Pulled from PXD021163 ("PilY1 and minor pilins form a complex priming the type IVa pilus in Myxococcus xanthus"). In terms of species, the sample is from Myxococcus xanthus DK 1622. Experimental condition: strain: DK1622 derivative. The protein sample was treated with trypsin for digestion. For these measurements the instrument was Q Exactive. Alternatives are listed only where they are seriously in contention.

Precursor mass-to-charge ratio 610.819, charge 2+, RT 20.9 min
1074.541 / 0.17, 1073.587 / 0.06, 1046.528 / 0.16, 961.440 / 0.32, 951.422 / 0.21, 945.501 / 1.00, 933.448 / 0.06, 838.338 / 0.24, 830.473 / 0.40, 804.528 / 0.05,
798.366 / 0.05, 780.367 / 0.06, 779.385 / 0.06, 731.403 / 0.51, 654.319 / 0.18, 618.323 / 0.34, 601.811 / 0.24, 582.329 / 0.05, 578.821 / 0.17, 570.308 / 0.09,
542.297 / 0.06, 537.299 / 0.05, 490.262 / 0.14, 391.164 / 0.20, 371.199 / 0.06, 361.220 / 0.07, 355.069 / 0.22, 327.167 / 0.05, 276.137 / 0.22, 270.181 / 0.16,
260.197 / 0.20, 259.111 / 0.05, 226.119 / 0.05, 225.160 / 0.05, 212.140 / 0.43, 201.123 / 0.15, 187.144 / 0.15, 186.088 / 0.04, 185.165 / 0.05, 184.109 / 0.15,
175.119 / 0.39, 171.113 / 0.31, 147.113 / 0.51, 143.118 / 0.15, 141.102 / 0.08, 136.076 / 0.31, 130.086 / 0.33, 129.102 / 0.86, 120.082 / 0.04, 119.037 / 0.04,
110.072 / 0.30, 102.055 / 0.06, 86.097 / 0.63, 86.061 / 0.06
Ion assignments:
y1+	175.119
y3+	361.220
y4+	490.262
y5+	618.323
y6+	731.403
y7+	830.473
y8+	945.501
y9+	1073.587
y9++	537.299
b2+	276.137
b3+	391.164
b9+	1046.528
b2-CH4SO+	212.140
b2-NH3+	259.111
b3-CH4SO+	327.167
p-CH4SO++	578.821
p-H2O++	601.811
imm. L/I	86.097
imm. E	102.055
Shortlist:
1. M[Oxidation]KDVLQESVR (prob. 99%)
Modifications: oxidation on M1
Formula: C50H89N15O18S
Share of listed intensity explained: 47%
Backbone bonds with an ion: 8 of 9
Protein match: Chaperone protein HtpG (htpG, Q1CZI7)
Taxon: Myxococcus xanthus
Residues whose order the peaks leave open: S8-V9